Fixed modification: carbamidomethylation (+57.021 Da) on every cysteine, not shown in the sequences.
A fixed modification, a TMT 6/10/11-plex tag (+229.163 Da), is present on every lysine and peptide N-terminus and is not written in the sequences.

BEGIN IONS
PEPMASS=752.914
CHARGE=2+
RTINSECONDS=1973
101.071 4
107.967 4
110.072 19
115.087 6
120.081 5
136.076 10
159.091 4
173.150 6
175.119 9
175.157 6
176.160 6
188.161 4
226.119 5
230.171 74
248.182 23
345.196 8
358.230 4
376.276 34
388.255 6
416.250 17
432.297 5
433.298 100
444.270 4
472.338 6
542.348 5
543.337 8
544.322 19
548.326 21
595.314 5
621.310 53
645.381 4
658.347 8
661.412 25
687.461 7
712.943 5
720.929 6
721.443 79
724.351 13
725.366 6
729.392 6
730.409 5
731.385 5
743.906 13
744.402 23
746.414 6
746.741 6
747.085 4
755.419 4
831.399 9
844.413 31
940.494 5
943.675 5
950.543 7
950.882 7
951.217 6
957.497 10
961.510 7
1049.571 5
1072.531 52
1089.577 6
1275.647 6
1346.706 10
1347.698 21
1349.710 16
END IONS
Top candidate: WQNADLN[Deamidated]GK (0.99)
PTMs: deamidation on N7; Molecular formula: C61[13C]8H107N15[15N]2O20; Share of listed intensity explained: 49%; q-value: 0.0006; Organism: Rattus norvegicus; Neutral mass: 1503.813 Da
Matched peaks:
  433.298 y2
  230.171 tag ion
  1072.531 b7
  376.276 y1
  844.413 b5
  661.412 y4
  744.402 p-NH3 2+
  548.326 y3
  416.250 b1
  743.906 p-H2O 2+
  957.497 b6
  658.347 b3
  961.510 y7
  729.392 b4
  388.255 a1
  1089.577 y8
  101.071 Imm-Q
  159.091 Imm-W

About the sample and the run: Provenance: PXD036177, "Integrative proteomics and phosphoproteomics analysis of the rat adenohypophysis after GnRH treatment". Derived from Rattus norvegicus. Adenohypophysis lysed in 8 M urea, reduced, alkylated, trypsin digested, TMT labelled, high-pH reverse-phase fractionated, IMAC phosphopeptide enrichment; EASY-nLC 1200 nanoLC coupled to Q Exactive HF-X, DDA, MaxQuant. Protease used: trypsin. Precursor fragmentation: HCD.